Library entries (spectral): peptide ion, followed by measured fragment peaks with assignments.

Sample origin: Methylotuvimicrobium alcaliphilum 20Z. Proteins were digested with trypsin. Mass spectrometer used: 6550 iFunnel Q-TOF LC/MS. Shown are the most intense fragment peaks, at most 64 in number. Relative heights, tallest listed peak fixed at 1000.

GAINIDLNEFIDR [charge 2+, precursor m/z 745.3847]
m/z=72.080; rel=140 | m/z=86.096; rel=1000; ann=L/I immonium | m/z=101.068; rel=65 | m/z=104.052; rel=127 |
m/z=175.119; rel=67; ann=y1 | m/z=187.108; rel=87 | m/z=188.076; rel=59 | m/z=200.140; rel=115; ann=IN-CO internal |
m/z=201.122; rel=79 | m/z=203.102; rel=84 | m/z=217.097; rel=83 | m/z=227.178; rel=75 |
m/z=228.135; rel=123; ann=IN internal | m/z=242.147; rel=117; ann=b3 | m/z=243.124; rel=161 | m/z=244.089; rel=100 |
m/z=260.104; rel=116 | m/z=288.125; rel=149 | m/z=290.145; rel=188; ann=y2 | m/z=291.164; rel=71 |
m/z=320.157; rel=68 | m/z=326.130; rel=65 | m/z=328.195; rel=70; ann=a4 | m/z=343.160; rel=85; ann=NID internal |
m/z=356.191; rel=234; ann=b4 | m/z=373.130; rel=102 | m/z=374.194; rel=73 | m/z=375.182; rel=76 |
m/z=391.193; rel=65 | m/z=403.231; rel=88; ann=y3 | m/z=404.226; rel=62 | m/z=419.726; rel=59 |
m/z=424.251; rel=149 | m/z=441.282; rel=102; ann=a5 | m/z=452.249; rel=131; ann=b5-NH3 | m/z=469.276; rel=130; ann=b5 |
m/z=487.235; rel=59 | m/z=490.938; rel=70 | m/z=567.287; rel=162; ann=b6-NH3 | m/z=584.301; rel=62; ann=b6 |
m/z=673.840; rel=69 | m/z=677.882; rel=60 | m/z=679.340; rel=72; ann=y5 | m/z=679.873; rel=70 |
m/z=681.359; rel=159; ann=y11 2+ | m/z=728.357; rel=88 | m/z=736.395; rel=205; ann=p-H2O 2+ | m/z=737.882; rel=77 |
m/z=747.414; rel=409 | m/z=747.815; rel=154 | m/z=748.355; rel=230 | m/z=767.046; rel=59 |
m/z=793.386; rel=98; ann=y6 | m/z=806.160; rel=65 | m/z=889.394; rel=60 | m/z=906.466; rel=71; ann=y7 |
m/z=907.474; rel=89 | m/z=942.429; rel=71 | m/z=1002.553; rel=118 | m/z=1021.497; rel=655; ann=y8 |
m/z=1134.585; rel=67; ann=y9 | m/z=1135.586; rel=139 | m/z=1229.689; rel=59 | m/z=1248.620; rel=148; ann=y10
Confidence in the match: 0.99

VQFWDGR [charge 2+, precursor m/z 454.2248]
m/z=70.063; rel=29 | m/z=72.082; rel=1000; ann=V immonium | m/z=73.082; rel=44 | m/z=84.080; rel=74 |
m/z=86.095; rel=122 | m/z=105.054; rel=42 | m/z=105.339; rel=26 | m/z=110.070; rel=61 |
m/z=117.102; rel=230 | m/z=120.082; rel=116; ann=F immonium | m/z=143.116; rel=38 | m/z=148.080; rel=25 |
m/z=159.094; rel=45; ann=W immonium | m/z=175.087; rel=35 | m/z=199.179; rel=28 | m/z=200.138; rel=81; ann=a2 |
m/z=201.126; rel=48 | m/z=211.108; rel=154; ann=b2-NH3 | m/z=212.115; rel=32 | m/z=217.082; rel=25 |
m/z=228.134; rel=721; ann=b2 | m/z=232.139; rel=73; ann=y2 | m/z=233.163; rel=28 | m/z=267.125; rel=31; ann=y4 2+ |
m/z=276.140; rel=25 | m/z=285.086; rel=41 | m/z=289.181; rel=46 | m/z=306.162; rel=25 |
m/z=325.150; rel=40 | m/z=343.160; rel=35 | m/z=347.166; rel=83; ann=y3 | m/z=375.199; rel=37; ann=b3 |
m/z=395.686; rel=75; ann=y6-H2O 2+ | m/z=400.159; rel=32 | m/z=404.687; rel=51; ann=y6 2+ | m/z=420.169; rel=29 |
m/z=440.189; rel=25 | m/z=443.843; rel=25 | m/z=445.236; rel=26 | m/z=445.719; rel=68 |
m/z=449.519; rel=59 | m/z=452.246; rel=38 | m/z=455.906; rel=28 | m/z=456.268; rel=120 |
m/z=456.757; rel=74 | m/z=457.248; rel=312 | m/z=460.208; rel=25 | m/z=483.230; rel=30 |
m/z=515.752; rel=29 | m/z=522.937; rel=50 | m/z=533.242; rel=161; ann=y4 | m/z=536.734; rel=26 |
m/z=539.753; rel=29 | m/z=570.359; rel=37 | m/z=587.810; rel=29 | m/z=617.769; rel=24 |
m/z=627.280; rel=26 | m/z=677.305; rel=25 | m/z=680.318; rel=948; ann=y5 | m/z=705.820; rel=25 |
m/z=745.421; rel=25 | m/z=791.343; rel=60; ann=y6-NH3 | m/z=808.370; rel=71; ann=y6 | m/z=810.385; rel=38
Confidence in the match: 0.99

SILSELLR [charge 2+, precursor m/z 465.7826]
m/z=70.064; rel=17 | m/z=72.080; rel=26 | m/z=86.096; rel=188; ann=L/I immonium | m/z=87.055; rel=16 |
m/z=120.080; rel=39 | m/z=132.100; rel=21 | m/z=136.073; rel=25 | m/z=140.069; rel=29 |
m/z=155.115; rel=18 | m/z=166.085; rel=37 | m/z=173.130; rel=1000; ann=a2 | m/z=174.131; rel=36; ann=a2 iso1 |
m/z=175.119; rel=30; ann=y1 | m/z=182.082; rel=16 | m/z=185.125; rel=16 | m/z=201.125; rel=702; ann=b2 |
m/z=211.094; rel=26 | m/z=217.083; rel=21; ann=SE internal | m/z=219.147; rel=23 | m/z=221.110; rel=24 |
m/z=228.169; rel=37 | m/z=247.126; rel=37 | m/z=251.126; rel=16 | m/z=263.138; rel=31 |
m/z=265.153; rel=25 | m/z=274.113; rel=17 | m/z=275.120; rel=16 | m/z=288.203; rel=28; ann=y2 |
m/z=295.151; rel=29 | m/z=314.209; rel=82; ann=b3 | m/z=339.238; rel=16 | m/z=347.182; rel=15 |
m/z=365.193; rel=17 | m/z=365.725; rel=89; ann=y6 2+ | m/z=369.172; rel=17 | m/z=398.236; rel=19 |
m/z=401.286; rel=56; ann=y3 | m/z=422.259; rel=18 | m/z=432.647; rel=15 | m/z=443.530; rel=37 |
m/z=447.440; rel=22 | m/z=450.206; rel=17 | m/z=455.185; rel=15 | m/z=456.775; rel=38; ann=p-H2O 2+ |
m/z=457.179; rel=43 | m/z=467.908; rel=22 | m/z=468.225; rel=70 | m/z=469.215; rel=152 |
m/z=471.252; rel=16 | m/z=494.257; rel=23 | m/z=512.274; rel=19; ann=b5-H2O | m/z=513.270; rel=18 |
m/z=530.325; rel=59; ann=y4 | m/z=531.337; rel=22 | m/z=555.296; rel=23 | m/z=560.752; rel=33 |
m/z=579.252; rel=17 | m/z=582.708; rel=28 | m/z=617.360; rel=253; ann=y5 | m/z=648.826; rel=22 |
m/z=673.226; rel=15 | m/z=690.806; rel=19 | m/z=730.444; rel=481; ann=y6 | m/z=831.454; rel=17
Confidence in the match: 0.99

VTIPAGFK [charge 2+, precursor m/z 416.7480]
m/z=72.080; rel=796; ann=V immonium | m/z=86.096; rel=1000; ann=L/I immonium | m/z=101.070; rel=40 | m/z=120.082; rel=59; ann=F immonium |
m/z=128.106; rel=84 | m/z=129.088; rel=93 | m/z=136.077; rel=53 | m/z=139.094; rel=50 |
m/z=166.085; rel=62 | m/z=171.146; rel=40 | m/z=173.128; rel=310; ann=a2 | m/z=183.110; rel=73; ann=b2-H2O |
m/z=185.149; rel=187 | m/z=186.130; rel=44 | m/z=197.128; rel=51 | m/z=199.178; rel=48 |
m/z=201.123; rel=671; ann=b2 | m/z=204.131; rel=40 | m/z=214.118; rel=57 | m/z=221.639; rel=56 |
m/z=228.180; rel=44 | m/z=229.116; rel=83 | m/z=231.175; rel=63 | m/z=254.194; rel=43 |
m/z=268.201; rel=72 | m/z=284.198; rel=42 | m/z=285.198; rel=60 | m/z=296.198; rel=277; ann=b3-H2O |
m/z=298.211; rel=170 | m/z=303.211; rel=48 | m/z=316.162; rel=41 | m/z=316.688; rel=90; ann=y6 2+ |
m/z=335.134; rel=53 | m/z=351.199; rel=47; ann=y3 | m/z=355.574; rel=48 | m/z=363.727; rel=53 |
m/z=364.220; rel=49 | m/z=382.681; rel=63 | m/z=401.517; rel=41 | m/z=401.886; rel=56 |
m/z=407.745; rel=200; ann=p-H2O 2+ | m/z=409.695; rel=51 | m/z=410.200; rel=54 | m/z=413.005; rel=48 |
m/z=418.717; rel=71 | m/z=419.248; rel=475 | m/z=419.743; rel=84 | m/z=420.193; rel=62 |
m/z=424.897; rel=52 | m/z=442.278; rel=105 | m/z=453.227; rel=42 | m/z=457.011; rel=49 |
m/z=506.241; rel=53 | m/z=510.220; rel=46 | m/z=519.291; rel=604; ann=y5 | m/z=521.306; rel=58; ann=b6-H2O |
m/z=609.180; rel=42 | m/z=632.378; rel=311; ann=y6 | m/z=634.381; rel=66 | m/z=647.359; rel=46 |
m/z=689.337; rel=48 | m/z=694.319; rel=45 | m/z=733.426; rel=338; ann=y7 | m/z=743.408; rel=50
Confidence in the match: 0.95

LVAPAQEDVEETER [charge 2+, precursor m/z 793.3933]
m/z=70.064; rel=50; ann=P immonium | m/z=86.095; rel=30; ann=L/I immonium | m/z=101.070; rel=26; ann=Q immonium | m/z=127.087; rel=19 |
m/z=141.100; rel=37 | m/z=158.090; rel=26; ann=y1-NH3 | m/z=185.164; rel=93; ann=a2 | m/z=213.155; rel=163 |
m/z=214.163; rel=38 | m/z=224.113; rel=19 | m/z=244.160; rel=20 | m/z=286.201; rel=23 |
m/z=288.201; rel=78 | m/z=290.154; rel=23 | m/z=297.155; rel=74; ann=PAQ internal | m/z=324.115; rel=20 |
m/z=334.182; rel=21 | m/z=335.189; rel=21 | m/z=336.082; rel=18 | m/z=355.229; rel=30 |
m/z=373.136; rel=35; ann=QED internal | m/z=389.166; rel=29 | m/z=405.196; rel=49 | m/z=421.216; rel=21 |
m/z=435.172; rel=21 | m/z=443.225; rel=32 | m/z=460.217; rel=20 | m/z=464.214; rel=21 |
m/z=486.275; rel=20 | m/z=502.412; rel=30 | m/z=507.204; rel=18 | m/z=537.254; rel=19 |
m/z=562.236; rel=36 | m/z=580.343; rel=20; ann=b6 | m/z=601.739; rel=19 | m/z=610.789; rel=28 |
m/z=613.292; rel=30 | m/z=626.276; rel=22 | m/z=630.763; rel=23 | m/z=641.252; rel=23 |
m/z=648.330; rel=25 | m/z=651.792; rel=362; ann=y11 2+ | m/z=652.295; rel=419; ann=y11 2+ iso1 | m/z=661.312; rel=20 |
m/z=663.295; rel=20; ann=y5 | m/z=670.287; rel=20 | m/z=678.790; rel=18; ann=y12-NH3 2+ | m/z=687.310; rel=278; ann=y12 2+ |
m/z=694.382; rel=28 | m/z=723.224; rel=18 | m/z=771.252; rel=28 | m/z=776.862; rel=28 |
m/z=795.435; rel=795 | m/z=795.898; rel=68 | m/z=796.428; rel=1000 | m/z=797.395; rel=164 |
m/z=877.390; rel=31; ann=y7 | m/z=1006.439; rel=29; ann=y8 | m/z=1134.489; rel=27; ann=y9 | m/z=1135.492; rel=38; ann=y9 iso1 |
m/z=1205.524; rel=23; ann=y10 | m/z=1206.531; rel=56 | m/z=1302.580; rel=97; ann=y11 | m/z=1373.607; rel=49; ann=y12
Confidence in the match: 0.90